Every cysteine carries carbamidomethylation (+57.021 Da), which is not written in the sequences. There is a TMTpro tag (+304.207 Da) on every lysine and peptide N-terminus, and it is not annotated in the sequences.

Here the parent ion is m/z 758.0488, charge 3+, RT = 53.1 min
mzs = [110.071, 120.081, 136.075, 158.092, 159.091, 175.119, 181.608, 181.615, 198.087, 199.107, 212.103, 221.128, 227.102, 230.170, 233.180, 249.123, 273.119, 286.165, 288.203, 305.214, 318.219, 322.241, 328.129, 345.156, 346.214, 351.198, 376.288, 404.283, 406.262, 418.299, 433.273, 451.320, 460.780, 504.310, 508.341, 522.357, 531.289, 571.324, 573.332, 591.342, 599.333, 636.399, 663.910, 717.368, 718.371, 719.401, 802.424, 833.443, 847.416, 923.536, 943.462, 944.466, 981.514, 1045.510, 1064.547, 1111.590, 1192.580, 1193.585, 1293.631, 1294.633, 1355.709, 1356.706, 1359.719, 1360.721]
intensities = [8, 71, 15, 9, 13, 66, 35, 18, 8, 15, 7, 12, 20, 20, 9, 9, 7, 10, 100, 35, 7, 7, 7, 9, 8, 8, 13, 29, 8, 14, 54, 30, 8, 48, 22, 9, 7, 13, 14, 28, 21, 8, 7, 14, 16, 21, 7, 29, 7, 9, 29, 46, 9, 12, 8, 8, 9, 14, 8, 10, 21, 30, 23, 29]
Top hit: QASQNFTFTPEWGADLR (0.99)
Precursor mass error: +0.0 ppm
Matched intensity: 49%
Bonds covered: 10 of 16
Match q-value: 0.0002
Protein: Asparaginyl-tRNA synthetase (NARS2, Q96I59)
Taxon: Homo sapiens
Order taken from the database: F6-T9, P10-E11, G13-D15
Peak assignments: 120.081 (imm(F)), 158.092 (y1-17), 159.091 (imm(W)), 175.119 (y1), 199.107 (internal-TP), 221.128 (internal-FT-28), 227.102 (internal-PE), 249.123 (internal-FT), 288.203 (y2), 305.214 (intact tag), 433.273 (b1), 504.310 (b2), 531.289 (y5), 573.332 (b3-18), 591.342 (b3), 717.368 (y6), 719.401 (b4), 833.443 (b5), 943.462 (y8)

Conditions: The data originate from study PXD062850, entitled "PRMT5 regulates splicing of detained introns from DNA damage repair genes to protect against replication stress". The sample comes from Homo sapiens. The digesting enzyme was trypsin. Mass spectrometer Orbitrap Eclipse, fragmentation HCD.